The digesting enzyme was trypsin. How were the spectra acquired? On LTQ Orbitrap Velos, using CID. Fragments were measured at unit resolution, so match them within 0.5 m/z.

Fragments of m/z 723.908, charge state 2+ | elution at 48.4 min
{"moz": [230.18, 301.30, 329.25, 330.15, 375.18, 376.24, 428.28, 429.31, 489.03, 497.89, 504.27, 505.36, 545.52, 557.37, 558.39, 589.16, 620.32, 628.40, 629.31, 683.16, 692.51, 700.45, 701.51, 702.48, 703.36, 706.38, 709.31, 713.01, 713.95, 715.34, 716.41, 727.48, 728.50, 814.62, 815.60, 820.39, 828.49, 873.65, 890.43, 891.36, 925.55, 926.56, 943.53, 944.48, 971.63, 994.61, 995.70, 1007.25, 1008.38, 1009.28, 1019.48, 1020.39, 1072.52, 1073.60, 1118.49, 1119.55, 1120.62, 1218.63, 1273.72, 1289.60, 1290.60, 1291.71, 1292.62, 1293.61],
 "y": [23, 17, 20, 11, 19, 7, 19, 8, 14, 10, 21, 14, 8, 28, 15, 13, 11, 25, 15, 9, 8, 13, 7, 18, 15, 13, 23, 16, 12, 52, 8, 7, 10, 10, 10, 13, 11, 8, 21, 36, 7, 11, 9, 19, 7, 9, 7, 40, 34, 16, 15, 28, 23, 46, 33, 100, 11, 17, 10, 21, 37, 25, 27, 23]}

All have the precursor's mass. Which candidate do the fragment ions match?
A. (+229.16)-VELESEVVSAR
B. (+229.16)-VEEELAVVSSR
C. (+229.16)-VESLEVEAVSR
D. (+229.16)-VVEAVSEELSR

Answer: D, (+229.16)-VVEAVSEELSR. For the b and y ions, the match counts are 3 for A, 3 for B, 3 for C and 13 for D.

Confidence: 99%
Peak assignments:
301.30: a1
329.25: b1
375.18: y3
376.24: y3 M+1
428.28: b2
504.27: y4
557.37: b3
628.40: b4
715.34: p-H2O++
727.48: b5
890.43: y8
925.55: b7-H2O
943.53: b7
1019.48: y9
1072.52: b8
1118.49: y10